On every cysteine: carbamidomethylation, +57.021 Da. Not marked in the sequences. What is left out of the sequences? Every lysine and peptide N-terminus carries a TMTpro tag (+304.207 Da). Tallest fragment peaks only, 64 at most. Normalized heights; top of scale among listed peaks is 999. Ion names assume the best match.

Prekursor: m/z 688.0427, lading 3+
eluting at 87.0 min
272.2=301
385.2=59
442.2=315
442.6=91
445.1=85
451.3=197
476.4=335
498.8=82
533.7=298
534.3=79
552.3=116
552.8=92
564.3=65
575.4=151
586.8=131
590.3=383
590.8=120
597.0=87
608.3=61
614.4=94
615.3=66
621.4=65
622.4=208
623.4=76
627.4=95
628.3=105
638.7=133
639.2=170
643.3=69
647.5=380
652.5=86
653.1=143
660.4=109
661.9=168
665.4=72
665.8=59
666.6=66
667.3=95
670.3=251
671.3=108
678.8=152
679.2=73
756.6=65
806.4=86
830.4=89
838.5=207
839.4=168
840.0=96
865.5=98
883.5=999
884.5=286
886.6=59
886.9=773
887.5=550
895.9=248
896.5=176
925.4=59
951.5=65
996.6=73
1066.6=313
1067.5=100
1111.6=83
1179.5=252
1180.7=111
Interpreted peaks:
  272.2 y2 +PR
  385.2 y3 +I
  614.4 y5 +QT
  883.5 y8 +PDG
  442.2 y8(2+)
  996.6 y9 +L
  498.8 y9(2+)
  1111.6 y10 +D
  670.3 y12(2+) +DI
  622.4 b3 +FAV
  838.5 b5 +TD
  951.5 b6 +I
  476.4 b6(2+)
  1066.6 b7 +D
  1179.5 b8 +L
  590.3 b8(2+)
  639.2 b9(2+) +P
  895.9 b14(2+)
  865.5 y8-H2O
  886.9 b14-H2O(2+)
  623.4 b3+i
  884.5 y8+i
  1067.5 b7+i
  1180.7 b8+i
Top candidate: FAVTDIDLPDGQTIPR (confidence 99%)
Calculated monoisotopic mass: 2061.1067 Da; Precursor error: -0.2 ppm; Matched intensity: 54%; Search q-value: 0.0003; Organism: Streptomyces formicae

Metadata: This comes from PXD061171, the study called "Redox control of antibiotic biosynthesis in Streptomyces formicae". This one is from Streptomyces formicae. The sample: material: whole-cell biomass; medium: SFM agar; time: 5 days growth. The peptides come from proteins digested with trypsin. The spectra come from Orbitrap Eclipse, and fragmentation was by CID. Fragment m/z values are accurate only to about 0.5.